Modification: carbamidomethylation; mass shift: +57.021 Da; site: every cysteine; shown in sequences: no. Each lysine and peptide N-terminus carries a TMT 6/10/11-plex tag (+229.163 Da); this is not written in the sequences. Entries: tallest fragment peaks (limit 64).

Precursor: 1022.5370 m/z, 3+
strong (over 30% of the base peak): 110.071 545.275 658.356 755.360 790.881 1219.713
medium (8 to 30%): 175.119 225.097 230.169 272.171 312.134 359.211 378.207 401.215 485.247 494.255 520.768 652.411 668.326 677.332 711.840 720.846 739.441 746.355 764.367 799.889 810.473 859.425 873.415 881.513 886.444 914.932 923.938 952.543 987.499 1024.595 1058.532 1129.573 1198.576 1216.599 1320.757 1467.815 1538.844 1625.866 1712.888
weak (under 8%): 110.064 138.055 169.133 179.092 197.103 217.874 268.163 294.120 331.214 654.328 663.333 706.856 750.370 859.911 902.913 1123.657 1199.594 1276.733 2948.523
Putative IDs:
1) EADLPMTAASHSSAFTPVAAAASPVALPR	0.99
Mods: only the fixed ones | Calculated mass: 3064.5855 Da | Bonds covered: 21 of 28 | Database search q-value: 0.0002 | From protein: DDB1- and CUL4-associated factor 1 (DCAF1, A0A8V1A7P9) | Neutral mass: 3064.589 Da | Order not fixed by the main ion series: A2-D3, P5-M6, P17-A19, P24-L27
Matched peaks: 110.071 -> immonium H, 175.119 -> y1, 197.103 -> SH-28 internal, 225.097 -> SH internal, 230.169 -> whole tag, 268.163 -> PVA internal, 272.171 -> y2, 331.214 -> a1, 359.211 -> b1, 545.275 -> b3, 652.411 -> y6, 658.356 -> b4, 668.326 -> b11-18(2+), 677.332 -> b11(2+), 711.840 -> b12-18(2+), 720.846 -> b12(2+), 739.441 -> y7, 755.360 -> b13-18(2+), 764.367 -> b13(2+), 790.881 -> b14-18(2+), 799.889 -> b14(2+), 810.473 -> y8, 873.415 -> b15(2+), 881.513 -> y9, 886.444 -> b6, 914.932 -> b16-18(2+), 923.938 -> b16(2+), 952.543 -> y10, 987.499 -> b7, 1058.532 -> b8, 1129.573 -> b9, 1198.576 -> b10-18, 1216.599 -> b10, 1219.713 -> y13, 1320.757 -> y14, 1467.815 -> y15, 1538.844 -> y16, 1625.866 -> y17

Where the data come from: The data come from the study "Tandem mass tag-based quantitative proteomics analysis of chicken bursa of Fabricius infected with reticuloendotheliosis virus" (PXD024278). The material is from Gallus gallus. Recorded for this sample: strain: specific-pathogen-free chicken; material: bursa of Fabricius; fraction: 5. The digest was prepared with trypsin. For these measurements the instrument was Q Exactive Plus and fragmentation was done by HCD.